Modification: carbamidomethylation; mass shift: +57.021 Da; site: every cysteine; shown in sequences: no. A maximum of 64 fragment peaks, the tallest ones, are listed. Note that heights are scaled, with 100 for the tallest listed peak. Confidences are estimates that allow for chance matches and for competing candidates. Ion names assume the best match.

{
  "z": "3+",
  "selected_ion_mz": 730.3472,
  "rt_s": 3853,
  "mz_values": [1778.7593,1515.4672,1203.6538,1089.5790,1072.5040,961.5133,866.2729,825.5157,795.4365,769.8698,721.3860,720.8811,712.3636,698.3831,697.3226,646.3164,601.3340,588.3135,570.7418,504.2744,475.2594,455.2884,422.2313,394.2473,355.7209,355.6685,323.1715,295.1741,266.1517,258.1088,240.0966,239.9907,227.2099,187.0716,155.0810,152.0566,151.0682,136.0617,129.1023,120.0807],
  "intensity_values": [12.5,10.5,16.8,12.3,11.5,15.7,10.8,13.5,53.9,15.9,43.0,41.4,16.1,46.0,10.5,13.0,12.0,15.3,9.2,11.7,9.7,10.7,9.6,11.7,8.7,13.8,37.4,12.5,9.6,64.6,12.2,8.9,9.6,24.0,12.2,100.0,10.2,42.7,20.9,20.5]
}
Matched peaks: b3 at 258.11 | y9 at 795.44 | y8 at 698.38 | y16-98^2+i at 721.39 | y16-98^2 at 720.88 | internal APGP at 323.17 | b2 at 187.07 | y1-18 at 129.10 | y16^2 at 769.87 | b3-18 at 240.10 | y7 at 601.33 | y6 at 504.27 | y11-98^2 at 475.26 | internal PAP at 266.15
Sequence: GEAAPGPAPPAPEAT(ph)PPPASAAGK [0.90]
Formula: C93H146N25O34P | Precursor error: -0.2 ppm | Intensity explained: 48% | Protein: Ribosome biogenesis protein SLX9 homolog (SLX9, Q9NSI2) | Neutral mass: 2188.020 Da

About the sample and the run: Sample: Homo sapiens. The study asks how bone marrow adipocytes change the signalling of acute lymphoblastic leukaemia cells. Nalm-6 cells were co-cultured with 3T3-L1 adipocytes or pre-adipocytes for 24 or 72 h, then profiled by label-free phosphoproteomics. There were two biological replicates per condition, each injected twice. Experimental condition: strain: Nalm-6; material: leukaemia cells isolated from co-culture; health: acute lymphoblastic leukaemia; medium: RPMI 1640 with 10% FBS; extract: phosphopeptides (TiO2 enrichment). Cleaved with trypsin. The instrument was Q Exactive, and the fragmentation method was HCD.